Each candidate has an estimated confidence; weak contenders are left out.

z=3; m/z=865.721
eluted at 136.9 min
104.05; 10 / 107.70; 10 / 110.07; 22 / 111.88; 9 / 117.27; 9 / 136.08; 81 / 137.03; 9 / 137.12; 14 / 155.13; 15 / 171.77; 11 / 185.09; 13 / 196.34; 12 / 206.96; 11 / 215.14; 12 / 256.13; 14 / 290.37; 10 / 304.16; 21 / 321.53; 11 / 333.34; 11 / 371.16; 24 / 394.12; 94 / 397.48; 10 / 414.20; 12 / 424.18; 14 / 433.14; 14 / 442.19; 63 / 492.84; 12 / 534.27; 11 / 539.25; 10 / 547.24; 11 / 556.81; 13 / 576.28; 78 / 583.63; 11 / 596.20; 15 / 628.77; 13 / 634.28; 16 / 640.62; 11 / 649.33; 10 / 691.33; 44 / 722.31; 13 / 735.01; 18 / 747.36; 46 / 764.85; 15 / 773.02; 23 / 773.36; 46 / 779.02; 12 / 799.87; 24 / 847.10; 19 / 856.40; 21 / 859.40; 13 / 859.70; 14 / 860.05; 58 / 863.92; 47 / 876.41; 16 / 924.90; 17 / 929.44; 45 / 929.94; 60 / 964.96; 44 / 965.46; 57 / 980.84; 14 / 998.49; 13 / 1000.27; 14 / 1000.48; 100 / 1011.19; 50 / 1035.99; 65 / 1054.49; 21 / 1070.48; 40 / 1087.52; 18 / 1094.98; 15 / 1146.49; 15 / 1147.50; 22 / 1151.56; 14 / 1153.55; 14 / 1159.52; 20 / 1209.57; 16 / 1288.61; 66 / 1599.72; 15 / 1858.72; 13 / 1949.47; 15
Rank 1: YDDMAAAMKAVTEQGHELSNEER
Confidence: 99%
Elemental formula: C106H167N31O41S2; Monoisotopic mass: 2594.1377 Da; From protein: 14-3-3 protein beta/alpha (YWHAB, P31946); Observed mass: 2594.141 Da
Fragment assignments: 104.05 imm. M; 110.07 imm. H; 136.08 imm. Y; 304.16 y2; 394.12 b3; 433.14 DDMA internal; 547.24 y4; 596.20 b5; 634.28 y5; 747.36 y6; 773.02 y21^3+; 773.36 y21^3+ M+1; 799.87 y14^2+; 860.05 parent-17^3+; 863.92 y15^2+; 876.41 y7; 924.90 b17^2+; 929.44 y16^2+; 929.94 y16^2+ M+1; 964.96 y17^2+; 965.46 y17^2+ M+1; 1000.48 y18^2+; 1035.99 y19^2+; 1070.48 y9; 1146.49 b21^2+

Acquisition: The sample was prepared from Homo sapiens. Recorded for this sample: material: cells; strain: 143B.TK- and its rho0 derivative (mixed); method: SILAC labelling, Q Exactive; silac mix: rho0 cells versus parental 143B.TK- cells. Protease for the digest: trypsin. Peptide fragmentation: HCD.